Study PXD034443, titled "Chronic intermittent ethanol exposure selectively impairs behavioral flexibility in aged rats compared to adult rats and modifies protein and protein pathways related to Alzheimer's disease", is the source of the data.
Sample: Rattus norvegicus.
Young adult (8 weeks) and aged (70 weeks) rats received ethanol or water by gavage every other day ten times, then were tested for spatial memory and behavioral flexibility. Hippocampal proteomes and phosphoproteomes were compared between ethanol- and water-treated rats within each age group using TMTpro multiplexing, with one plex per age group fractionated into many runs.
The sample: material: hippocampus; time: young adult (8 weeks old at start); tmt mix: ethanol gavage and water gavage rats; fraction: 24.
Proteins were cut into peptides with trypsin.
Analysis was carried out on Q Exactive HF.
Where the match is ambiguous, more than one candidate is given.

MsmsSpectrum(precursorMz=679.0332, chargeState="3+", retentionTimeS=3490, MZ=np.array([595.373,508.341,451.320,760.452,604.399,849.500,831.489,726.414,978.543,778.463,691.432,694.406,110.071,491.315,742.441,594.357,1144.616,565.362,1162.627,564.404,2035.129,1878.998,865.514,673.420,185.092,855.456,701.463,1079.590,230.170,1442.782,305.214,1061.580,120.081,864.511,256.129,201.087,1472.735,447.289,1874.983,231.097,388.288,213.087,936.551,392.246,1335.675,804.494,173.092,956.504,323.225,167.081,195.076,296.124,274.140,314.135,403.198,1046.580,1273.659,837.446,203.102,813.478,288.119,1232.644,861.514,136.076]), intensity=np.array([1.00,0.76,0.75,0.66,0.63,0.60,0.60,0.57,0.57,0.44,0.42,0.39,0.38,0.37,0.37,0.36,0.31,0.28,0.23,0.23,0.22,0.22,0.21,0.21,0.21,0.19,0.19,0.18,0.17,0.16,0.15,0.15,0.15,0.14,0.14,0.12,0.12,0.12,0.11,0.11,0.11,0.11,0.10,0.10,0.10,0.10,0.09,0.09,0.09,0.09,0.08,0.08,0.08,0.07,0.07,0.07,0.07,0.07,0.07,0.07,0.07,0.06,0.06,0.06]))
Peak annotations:
m/z 451.320: y1
m/z 508.341: y2
m/z 595.373: y3
m/z 726.414: y4
m/z 855.456: y5
m/z 956.504: y6
m/z 392.246: b1
m/z 491.315: b2
m/z 604.399: b3
m/z 691.432: b4
m/z 778.463: b5
m/z 849.500: b6
m/z 978.543: b7
m/z 1079.590: b8
m/z 837.446: y5-H2O
m/z 673.420: b4-H2O
m/z 760.452: b5-H2O
m/z 831.489: b6-H2O
m/z 1061.580: b8-H2O
m/z 1162.627: b9-H2O
m/z 173.092: internal-AE-CO
m/z 185.092: internal-TT-H2O
m/z 201.087: internal-AE
m/z 203.102: internal-TT
m/z 213.087: internal-ET-H2O
m/z 231.097: internal-ET
m/z 288.119: internal-SAE
m/z 305.214: whole tag
Proposed sequence: [TMTpro]-SVLSSAETTEMSGK[TMTpro]
Reliability: 99%
Mods: a TMTpro tag on the N-terminus and a TMTpro tag on K14 | Precursor error: -1.1 ppm | Cleavages seen: 13 of 13 | Protein: Dehydrogenase/reductase SDR family member 1 (Dhrs1, F7F1T8) | Organism: Rattus norvegicus | Neutral mass: 2034.078 Da